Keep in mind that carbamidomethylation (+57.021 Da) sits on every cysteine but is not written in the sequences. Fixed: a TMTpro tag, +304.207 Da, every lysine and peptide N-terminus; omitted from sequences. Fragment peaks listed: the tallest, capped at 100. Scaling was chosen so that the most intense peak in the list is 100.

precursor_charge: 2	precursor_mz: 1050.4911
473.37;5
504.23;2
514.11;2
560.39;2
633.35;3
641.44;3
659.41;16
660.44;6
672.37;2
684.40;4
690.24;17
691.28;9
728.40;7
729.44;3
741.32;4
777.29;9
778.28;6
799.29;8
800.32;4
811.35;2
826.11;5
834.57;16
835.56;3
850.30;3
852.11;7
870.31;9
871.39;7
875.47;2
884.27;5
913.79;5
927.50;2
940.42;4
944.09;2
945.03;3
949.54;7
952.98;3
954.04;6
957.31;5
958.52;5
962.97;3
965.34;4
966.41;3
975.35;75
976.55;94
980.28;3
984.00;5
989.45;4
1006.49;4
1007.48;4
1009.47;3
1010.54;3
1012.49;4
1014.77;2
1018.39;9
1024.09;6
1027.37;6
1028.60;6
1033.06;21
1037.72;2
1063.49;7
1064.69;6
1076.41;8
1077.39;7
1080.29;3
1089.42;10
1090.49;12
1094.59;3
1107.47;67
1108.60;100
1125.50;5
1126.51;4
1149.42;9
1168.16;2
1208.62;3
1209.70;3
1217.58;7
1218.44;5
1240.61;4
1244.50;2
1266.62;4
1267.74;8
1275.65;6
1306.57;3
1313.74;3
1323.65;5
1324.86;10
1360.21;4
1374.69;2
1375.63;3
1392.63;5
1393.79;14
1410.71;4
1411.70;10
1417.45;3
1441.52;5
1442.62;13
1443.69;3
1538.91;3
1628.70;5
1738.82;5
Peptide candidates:
* PASVS[+79.9663]PTTPTSPTEGEAS	85%
Mods: phosphorylation on S5; Molecular formula: C79[13C]7H140N19[15N]2O37P; Monoisotopic mass: 2098.9632 Da; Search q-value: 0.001; Protein: Cytoplasmic dynein 1 light intermediate chain 1 (Dync1li1, Q8R1Q8); Organism: Mus musculus; Residues the ladder does not order: P1-A2, S5-T7, P9-T10, P12-S18
Marked peaks:
  473.37 b2
  560.39 b3
  641.44 b4-H2O
  659.41 b4
  660.44 b4 isotope
  690.24 y7
  691.28 y7 isotope
  728.40 b5-H3PO4
  729.44 b5-H3PO4 isotope
  777.29 y8
  957.31 y10-H2O
  975.35 y10
  1006.49 b7-H2O
  1076.41 y11
  1077.39 y11 isotope
  1107.47 b8-H2O
  1125.50 b8
  1126.51 b8 isotope
  1323.65 b10
  1392.63 b11-H2O
  1410.71 b11
  1441.52 y14
  1442.62 y15-H3PO4
  1443.69 y15-H3PO4 isotope

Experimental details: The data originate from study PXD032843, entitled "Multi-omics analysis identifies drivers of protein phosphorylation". The origin of the sample is Mus musculus. Proteins were cut into peptides with Lys-C. Ions fragmented via CID. Fragments were measured at unit resolution, so match them within 0.5 m/z.